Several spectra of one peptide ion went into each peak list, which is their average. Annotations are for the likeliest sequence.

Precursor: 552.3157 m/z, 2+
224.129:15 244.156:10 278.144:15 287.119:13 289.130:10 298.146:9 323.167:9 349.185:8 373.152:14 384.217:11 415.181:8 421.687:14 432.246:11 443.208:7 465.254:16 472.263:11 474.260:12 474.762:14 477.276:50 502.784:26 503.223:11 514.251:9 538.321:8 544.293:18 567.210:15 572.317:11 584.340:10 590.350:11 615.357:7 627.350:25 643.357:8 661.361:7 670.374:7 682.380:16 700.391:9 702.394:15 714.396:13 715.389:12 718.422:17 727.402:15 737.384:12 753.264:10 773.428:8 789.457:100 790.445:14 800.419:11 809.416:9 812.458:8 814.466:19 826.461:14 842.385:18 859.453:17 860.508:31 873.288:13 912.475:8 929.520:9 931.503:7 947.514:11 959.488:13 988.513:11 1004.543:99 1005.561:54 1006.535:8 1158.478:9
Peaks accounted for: 278.144 is y2 | 349.185 is y3 | 384.217 is AAQI internal | 465.254 is y9-H2O²⁺ | 474.260 is y9²⁺ | 474.762 is y9²⁺ iso1 | 477.276 is y4 | 502.784 is y10²⁺ | 514.251 is b6 | 590.350 is y5 | 627.350 is b7 | 718.422 is y6 | 789.457 is y7 | 809.416 is b9-NH3 | 826.461 is b9 | 860.508 is y8 | 929.520 is y9-H2O | 947.514 is y9 | 1004.543 is y10 | 1005.561 is y10 iso1
Proposed peptides: {"VGSAAQIKAMK": 0.50, "VGSAAQLKAMK": 0.50}
I/L variants: identical fragment masses.

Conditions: organism=Zea mays. Fragmentation technique: CID.